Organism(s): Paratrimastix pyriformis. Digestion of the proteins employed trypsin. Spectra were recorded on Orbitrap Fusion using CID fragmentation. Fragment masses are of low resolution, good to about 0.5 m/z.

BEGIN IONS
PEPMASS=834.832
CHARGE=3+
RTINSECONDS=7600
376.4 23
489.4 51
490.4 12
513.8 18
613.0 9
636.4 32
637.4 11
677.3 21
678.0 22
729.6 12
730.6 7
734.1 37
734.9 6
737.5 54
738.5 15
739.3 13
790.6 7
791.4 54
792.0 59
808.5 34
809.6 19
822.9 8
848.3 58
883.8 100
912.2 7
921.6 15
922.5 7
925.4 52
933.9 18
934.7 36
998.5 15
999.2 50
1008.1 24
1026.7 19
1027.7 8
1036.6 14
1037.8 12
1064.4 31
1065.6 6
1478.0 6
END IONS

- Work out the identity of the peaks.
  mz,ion
376.4,y1
489.4,y2
490.4,y2 iso1
513.8,b6++
613.0,b8++
636.4,y3
637.4,y3 iso1
677.3,b9++
729.6,b3
730.6,b3 iso1
734.1,b10++
737.5,y4
738.5,y4 iso1
790.6,y5-H2O
791.4,b11++
808.5,y5
809.6,y5 iso1
848.3,b12++
883.8,b13++
921.6,y6
922.5,y6 iso1
933.9,b14++
1008.1,b15++
1026.7,b6
1027.7,b6 iso1
1036.6,y7
1064.4,b16++

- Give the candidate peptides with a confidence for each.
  {"(tmt)-K(tmt)AAPAEPTELDLATFLK(tmt)": "99%"}

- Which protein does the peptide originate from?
  Hyaluronan/mRNA-binding protein domain-containing protein (PAPYR_10430, A0ABQ8U5Z8), residues 131 to 147.

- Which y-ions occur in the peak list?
  y1, y2, y3, y4, y5, y6 and y7.